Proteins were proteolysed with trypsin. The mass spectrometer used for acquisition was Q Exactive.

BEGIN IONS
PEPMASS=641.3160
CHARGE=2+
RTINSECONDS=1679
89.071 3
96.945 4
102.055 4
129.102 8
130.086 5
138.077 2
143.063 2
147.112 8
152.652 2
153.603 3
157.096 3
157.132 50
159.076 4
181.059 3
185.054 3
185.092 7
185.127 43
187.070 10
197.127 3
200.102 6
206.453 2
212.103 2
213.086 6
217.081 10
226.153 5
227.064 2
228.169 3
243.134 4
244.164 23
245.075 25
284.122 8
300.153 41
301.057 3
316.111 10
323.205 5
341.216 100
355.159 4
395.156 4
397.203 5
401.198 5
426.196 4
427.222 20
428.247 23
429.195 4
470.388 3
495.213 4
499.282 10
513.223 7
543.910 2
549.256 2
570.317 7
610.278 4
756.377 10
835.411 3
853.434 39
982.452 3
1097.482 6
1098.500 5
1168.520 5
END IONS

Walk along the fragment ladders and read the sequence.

Taking the precursor at m/z 641.3160 with its charge of 2+, we get a neutral mass of 1280.617 Da.

y-ion ladder, read starting at the C-terminus, from H2O plus a proton (19.018):
y1 147.112: +128.094 = K
y2 244.164: +97.052 = P
y3 341.216: +97.052 = P
y4 428.247: +87.031 = S
y5 499.282: +71.035 = A
y6 570.317: +71.035 = A
y? 756.377: +186.060 = a gap (could be W, or A + D, or E + G, in either order)
y? 853.434: +97.057 = P
Whole peptide (MH+) minus the last y ion: 428.19 = an unresolved gap

From the N-terminus, the b series, with one proton (1.007) as its origin:
b2 185.127: +184.120 = a gap (could be A + L/I, in either order)
b3 300.153: +115.026 = D
b4 429.195: +129.042 = E

So far the sequence reads (184.120 Da)DEP(186.060 Da)AASPPK, with masses in place of the unread parts.

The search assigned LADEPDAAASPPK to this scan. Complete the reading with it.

LA accounts for the 184.120 gap (calc. 184.121).
DA accounts for the 186.060 gap (calc. 186.064).
Peptide mass: 1280.625 Da (calculated).

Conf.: 99%
Explained peaks:
immonium E 102.06
y1-H2O 129.10
y1-NH3 130.09
y1 147.11
internal-SP-CO 157.10
a2 157.13
internal-AS 159.08
internal-SP 185.09
b2 185.13
internal-AD 187.07
internal-PD 213.09
internal-DE-CO 217.08
y2-H2O 226.15
internal-DE-H2O 227.06
y2 244.16
internal-DE 245.08
internal-PDA 284.12
b3 300.15
internal-ADE 316.11
y3-H2O 323.21
y3 341.22
internal-PDAA 355.16
a4 401.20
internal-PDAAA 426.20
y9 2+ 427.22
y4 428.25
b4 429.20
y5 499.28
internal-PDAAAS 513.22
y11 2+ 549.26
y6 570.32
y8 756.38
y9 853.43